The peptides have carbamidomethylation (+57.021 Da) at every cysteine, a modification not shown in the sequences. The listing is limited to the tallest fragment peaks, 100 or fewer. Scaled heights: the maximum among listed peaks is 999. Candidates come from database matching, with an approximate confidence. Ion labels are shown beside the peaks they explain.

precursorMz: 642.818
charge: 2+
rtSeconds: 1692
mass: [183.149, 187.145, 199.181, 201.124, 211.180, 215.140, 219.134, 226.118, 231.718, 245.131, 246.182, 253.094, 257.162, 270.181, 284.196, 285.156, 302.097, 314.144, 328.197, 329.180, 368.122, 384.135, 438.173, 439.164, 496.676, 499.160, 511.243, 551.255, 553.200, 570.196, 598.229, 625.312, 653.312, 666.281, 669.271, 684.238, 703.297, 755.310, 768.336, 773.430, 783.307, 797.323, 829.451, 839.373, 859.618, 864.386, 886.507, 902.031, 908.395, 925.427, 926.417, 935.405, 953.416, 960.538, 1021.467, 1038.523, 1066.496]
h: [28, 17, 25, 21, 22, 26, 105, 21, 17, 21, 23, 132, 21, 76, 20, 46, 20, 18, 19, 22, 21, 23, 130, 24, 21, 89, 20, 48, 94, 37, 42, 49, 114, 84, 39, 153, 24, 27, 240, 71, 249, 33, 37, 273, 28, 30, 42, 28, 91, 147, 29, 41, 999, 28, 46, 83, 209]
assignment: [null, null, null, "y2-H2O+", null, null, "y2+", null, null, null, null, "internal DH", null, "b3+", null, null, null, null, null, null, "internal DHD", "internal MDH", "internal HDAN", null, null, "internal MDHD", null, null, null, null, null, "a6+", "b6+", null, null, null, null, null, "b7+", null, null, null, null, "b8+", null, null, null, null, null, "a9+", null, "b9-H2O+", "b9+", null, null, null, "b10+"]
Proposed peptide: AVVMDHDANIIS 99%
Modified residues: none
Intensity explained: 60%
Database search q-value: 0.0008
Specificity: one end was not made by the enzyme
Order taken from the database: A1-V3, M4-H6, I11-S12

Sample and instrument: Proteomics of empty E. coli prey bdelloplasts left after predation by a Bdellovibrio bacteriovorus mutant lacking the MIDAS adhesin gene bd0875. The aim was to show that predator proteins secreted during failed invasion remain in the dead prey. A single enriched sample was analysed. The sample: organism: Escherichia coli prey with Bdellovibrio bacteriovorus predator; strain: B. bacteriovorus HD100 Δbd0875 on E. coli S17-1; material: empty bdelloplasts enriched by Percoll gradient; genotype: predator deletion of bd0875 (MIDAS adhesin). Cleaved with trypsin. These are HCD spectra acquired on Q Exactive.